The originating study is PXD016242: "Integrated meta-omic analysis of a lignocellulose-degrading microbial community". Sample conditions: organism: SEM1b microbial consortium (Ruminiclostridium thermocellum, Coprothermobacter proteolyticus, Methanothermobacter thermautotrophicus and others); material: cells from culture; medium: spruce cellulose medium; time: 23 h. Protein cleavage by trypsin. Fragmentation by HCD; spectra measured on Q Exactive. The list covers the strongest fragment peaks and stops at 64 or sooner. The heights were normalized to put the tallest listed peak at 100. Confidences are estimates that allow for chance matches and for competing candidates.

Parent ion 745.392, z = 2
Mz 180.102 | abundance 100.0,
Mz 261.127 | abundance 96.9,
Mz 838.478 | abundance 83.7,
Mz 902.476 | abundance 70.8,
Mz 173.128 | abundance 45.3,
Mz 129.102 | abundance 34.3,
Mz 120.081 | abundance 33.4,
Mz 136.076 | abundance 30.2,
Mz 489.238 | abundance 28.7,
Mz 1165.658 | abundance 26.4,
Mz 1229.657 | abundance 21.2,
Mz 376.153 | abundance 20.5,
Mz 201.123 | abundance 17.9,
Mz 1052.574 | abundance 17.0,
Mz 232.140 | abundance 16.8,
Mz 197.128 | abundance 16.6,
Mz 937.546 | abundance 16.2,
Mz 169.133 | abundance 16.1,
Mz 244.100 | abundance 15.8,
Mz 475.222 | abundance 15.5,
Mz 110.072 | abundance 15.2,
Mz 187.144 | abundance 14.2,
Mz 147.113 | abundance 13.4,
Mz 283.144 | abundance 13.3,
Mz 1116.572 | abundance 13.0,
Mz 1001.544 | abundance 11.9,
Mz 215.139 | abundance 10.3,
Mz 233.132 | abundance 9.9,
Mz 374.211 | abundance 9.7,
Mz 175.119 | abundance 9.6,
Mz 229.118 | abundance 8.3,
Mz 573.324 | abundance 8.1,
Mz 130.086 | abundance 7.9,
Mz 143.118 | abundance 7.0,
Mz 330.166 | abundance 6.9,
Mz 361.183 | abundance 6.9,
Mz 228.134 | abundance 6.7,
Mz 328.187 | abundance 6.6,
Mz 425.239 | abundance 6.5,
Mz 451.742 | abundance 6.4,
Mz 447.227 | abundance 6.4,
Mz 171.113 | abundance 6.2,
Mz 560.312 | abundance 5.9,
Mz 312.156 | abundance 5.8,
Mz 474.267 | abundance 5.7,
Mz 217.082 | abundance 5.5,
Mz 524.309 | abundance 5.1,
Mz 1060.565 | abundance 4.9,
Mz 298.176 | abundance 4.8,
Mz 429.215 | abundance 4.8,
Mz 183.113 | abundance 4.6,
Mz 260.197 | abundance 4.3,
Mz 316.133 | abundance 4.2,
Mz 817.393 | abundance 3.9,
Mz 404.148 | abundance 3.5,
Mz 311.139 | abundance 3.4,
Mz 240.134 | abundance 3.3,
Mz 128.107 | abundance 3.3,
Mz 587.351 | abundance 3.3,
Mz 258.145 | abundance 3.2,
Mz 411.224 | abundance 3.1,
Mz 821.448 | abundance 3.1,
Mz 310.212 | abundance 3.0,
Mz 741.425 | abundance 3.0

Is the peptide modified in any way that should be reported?
Modified: yes (oxidation on M2 and oxidation on M8).

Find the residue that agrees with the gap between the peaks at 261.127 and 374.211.
They sit 113.084 apart, and that matches leucine or isoleucine (L/I) (residue mass 113.084).

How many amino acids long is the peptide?
13 residues.

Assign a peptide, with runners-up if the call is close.
IM[+15.9949]LDVPAM[+15.9949]IIEGR (99%)

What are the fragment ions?
175.119 [y1], 197.128 [b2-64], 232.140 [y2], 233.132 [a2], 261.127 [b2], 310.212 [b3-64], 312.156 [internal-DVP], 316.133 [internal-PAM[+15.9949]], 328.187 [internal-LDV], 361.183 [y3], 374.211 [b3], 376.153 [internal-M[+15.9949]LD], 425.239 [b4-64], 429.215 [internal-PAM[+15.9949]I], 451.742 [y8^2+], 474.267 [y4], 475.222 [internal-M[+15.9949]LDV], 489.238 [b4], 524.309 [b5-64], 587.351 [y5], 741.425 [y7-64], 838.478 [y8-64], 902.476 [y8], 937.546 [y9-64], 1001.544 [y9], 1052.574 [y10-64], 1116.572 [y10], 1165.658 [y11-64], 1229.657 [y11]

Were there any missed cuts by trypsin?
None present.

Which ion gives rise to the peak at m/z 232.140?
The peak at m/z 232.140 is y2: the last 2 residues (GR), charge 1+.

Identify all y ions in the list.
y1, y2, y3, y4, y5, y8, y9, y10 and y11.